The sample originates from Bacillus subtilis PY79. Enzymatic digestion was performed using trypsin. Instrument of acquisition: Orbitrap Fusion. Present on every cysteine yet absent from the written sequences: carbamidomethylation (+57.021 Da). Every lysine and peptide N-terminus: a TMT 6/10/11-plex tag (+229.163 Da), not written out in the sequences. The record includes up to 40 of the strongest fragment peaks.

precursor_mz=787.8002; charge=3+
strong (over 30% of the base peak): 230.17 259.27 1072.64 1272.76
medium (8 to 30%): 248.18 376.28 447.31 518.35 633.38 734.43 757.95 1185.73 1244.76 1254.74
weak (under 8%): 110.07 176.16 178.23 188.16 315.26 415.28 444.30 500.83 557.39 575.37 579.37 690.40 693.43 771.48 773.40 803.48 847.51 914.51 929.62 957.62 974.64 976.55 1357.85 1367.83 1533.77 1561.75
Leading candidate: LKEQDLSIELTDAAK (0.99)
Mods: only the fixed ones; Matched intensity: 64%; Bonds covered: 12 of 14; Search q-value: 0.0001; Source protein: Negative regulator of genetic competence ClpC/MecB (clpC, P37571); Precursor neutral mass: 2360.379 Da
Assigned peaks:
230.17: cleaved tag
315.26: a1
376.28: y1
415.28: b3²⁺
447.31: y2
518.35: y3
633.38: y4
693.43: b8²⁺
734.43: y5
757.95: b9²⁺
847.51: y6
929.62: a4
957.62: b4
976.55: y7
1072.64: b5
1185.73: b6
1244.76: a7
1254.74: b7-H2O
1272.76: b7
1367.83: b8-H2O